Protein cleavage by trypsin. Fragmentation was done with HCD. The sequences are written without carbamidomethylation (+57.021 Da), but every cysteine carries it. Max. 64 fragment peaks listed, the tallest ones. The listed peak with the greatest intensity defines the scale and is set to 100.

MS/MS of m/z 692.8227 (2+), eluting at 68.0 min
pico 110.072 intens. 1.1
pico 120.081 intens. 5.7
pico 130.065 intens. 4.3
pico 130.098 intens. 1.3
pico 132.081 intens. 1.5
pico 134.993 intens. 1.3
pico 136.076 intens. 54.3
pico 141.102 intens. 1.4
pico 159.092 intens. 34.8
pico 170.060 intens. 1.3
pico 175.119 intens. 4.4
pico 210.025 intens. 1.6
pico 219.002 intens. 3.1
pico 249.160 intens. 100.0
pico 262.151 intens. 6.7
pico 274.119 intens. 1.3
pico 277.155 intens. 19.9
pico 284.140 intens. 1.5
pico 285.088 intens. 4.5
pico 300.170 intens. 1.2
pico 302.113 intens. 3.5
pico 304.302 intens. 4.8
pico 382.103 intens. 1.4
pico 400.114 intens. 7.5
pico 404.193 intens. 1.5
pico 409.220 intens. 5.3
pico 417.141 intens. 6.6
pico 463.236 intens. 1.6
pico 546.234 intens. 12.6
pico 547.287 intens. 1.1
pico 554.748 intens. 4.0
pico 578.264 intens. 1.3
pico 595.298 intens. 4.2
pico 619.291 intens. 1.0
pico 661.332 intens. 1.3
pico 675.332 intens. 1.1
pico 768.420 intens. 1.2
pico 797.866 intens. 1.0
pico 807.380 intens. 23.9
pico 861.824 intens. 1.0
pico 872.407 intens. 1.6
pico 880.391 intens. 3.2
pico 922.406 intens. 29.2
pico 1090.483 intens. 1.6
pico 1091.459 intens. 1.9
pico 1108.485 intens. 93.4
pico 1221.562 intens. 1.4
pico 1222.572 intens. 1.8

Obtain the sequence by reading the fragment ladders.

With a charge of 2+, the precursor at m/z 692.8227 amounts to 1383.631 Da as a neutral molecule.

The y series goes from the C-terminus, and its starting value is water plus a proton (19.018):
y1 175.119: +156.101 = R
y2 262.151: +87.032 = S
y3 409.220: +147.069 = F
y4 595.298: +186.078 = W
y6 807.380: +212.082 = a mass that would fit D + P
y7 922.406: +115.026 = D
y8 1108.485: +186.079 = W
y9 1221.562: +113.077 = L/I
Beyond the last y ion, up to the whole peptide (MH+): 163.08 = Y

With a proton (1.007) as the starting point, the b ladder from the N-terminus reads:
b2 277.155: +276.148 = a mass that would fit L/I + Y
b3 463.236: +186.081 = W
b4 578.264: +115.028 = D

These singly charged ions give only part of the sequence: YLWD[gap 212.082]WFSR. Any L could be I.

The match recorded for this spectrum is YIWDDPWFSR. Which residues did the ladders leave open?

DP accounts for the 212.082 gap (calc. 212.080).
The whole peptide comes to 1383.625 Da, against 1383.631 measured.

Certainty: 99%
Peak annotations: {"F immonium": 120.081, "Y immonium": 136.076, "W immonium": 159.092, "y1": 175.119, "a2": 249.160, "y2": 262.151, "internal WD-CO": 274.119, "b2": 277.155, "internal PW": 284.140, "internal IW": 300.170, "internal WD": 302.113, "y6^2+": 404.193, "y3": 409.220, "internal WDD": 417.141, "b3": 463.236, "y8-NH3^2+": 546.234, "y8^2+": 554.748, "b4": 578.264, "y4": 595.298, "y5-NH3": 675.332, "y6": 807.380, "y7": 922.406, "y8-H2O": 1090.483, "y8-NH3": 1091.459, "y8": 1108.485, "y9": 1221.562, "y9 13C": 1222.572}